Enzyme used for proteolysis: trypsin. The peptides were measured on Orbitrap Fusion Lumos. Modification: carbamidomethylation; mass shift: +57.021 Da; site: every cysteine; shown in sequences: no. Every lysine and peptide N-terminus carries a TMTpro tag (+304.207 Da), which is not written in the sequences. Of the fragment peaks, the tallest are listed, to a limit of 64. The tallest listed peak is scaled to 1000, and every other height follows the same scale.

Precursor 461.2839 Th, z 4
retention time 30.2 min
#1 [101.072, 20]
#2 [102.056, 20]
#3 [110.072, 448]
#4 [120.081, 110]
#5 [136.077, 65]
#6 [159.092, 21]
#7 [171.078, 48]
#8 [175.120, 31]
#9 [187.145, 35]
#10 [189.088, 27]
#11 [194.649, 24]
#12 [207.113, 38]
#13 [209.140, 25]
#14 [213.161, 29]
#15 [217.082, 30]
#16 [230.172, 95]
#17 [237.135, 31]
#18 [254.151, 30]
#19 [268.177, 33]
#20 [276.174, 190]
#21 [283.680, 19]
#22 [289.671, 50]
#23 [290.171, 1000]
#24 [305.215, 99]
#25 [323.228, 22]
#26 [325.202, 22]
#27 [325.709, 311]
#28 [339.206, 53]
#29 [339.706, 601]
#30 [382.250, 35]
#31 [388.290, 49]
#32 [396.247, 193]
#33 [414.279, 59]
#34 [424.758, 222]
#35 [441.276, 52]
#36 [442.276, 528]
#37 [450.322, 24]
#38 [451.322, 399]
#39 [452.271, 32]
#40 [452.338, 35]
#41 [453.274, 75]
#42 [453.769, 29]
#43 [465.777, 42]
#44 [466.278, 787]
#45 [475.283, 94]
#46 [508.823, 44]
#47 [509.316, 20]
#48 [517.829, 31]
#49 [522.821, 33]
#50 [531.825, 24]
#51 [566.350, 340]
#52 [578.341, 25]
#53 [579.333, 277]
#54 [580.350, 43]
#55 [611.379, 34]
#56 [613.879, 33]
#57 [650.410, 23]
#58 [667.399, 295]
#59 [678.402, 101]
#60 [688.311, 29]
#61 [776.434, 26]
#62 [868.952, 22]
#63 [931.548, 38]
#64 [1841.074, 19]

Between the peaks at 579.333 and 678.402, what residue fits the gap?
Taking the difference yields 99.069, in agreement with valine (V), residue mass 99.068.

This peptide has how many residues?
A total of 11 residues.

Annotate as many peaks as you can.
y1 +K at 451.32, y2 +D at 566.35, y2^2 at 283.68, y3 +T at 667.40, b1 +H at 442.28, b2 +H at 579.33, b2^2 at 290.17, b3 +V at 678.40, b3^2 at 339.71, b4^2 +L at 396.25, b5^2 +G at 424.76, b6^2 +T at 475.28, b7^2 +I at 531.83, b6-H2O at 931.55, b6-H2O^2 at 466.28, b7-H2O^2 at 522.82, a1 at 414.28, a3 at 650.41, int TD-CO at 189.09, int HV-CO at 209.14, int VL at 213.16, int TD at 217.08, int HV at 237.14, imm H at 110.07, intact tag at 305.22

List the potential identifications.
HHVLGTIITDK
Chance of being right: 99%

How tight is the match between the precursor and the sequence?
The m/z should be 461.2828 in theory, so the error is +2.4 ppm.

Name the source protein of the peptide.
BOS complex subunit NOMO1 (Nomo1, Q6GQT9), residues 658 to 668.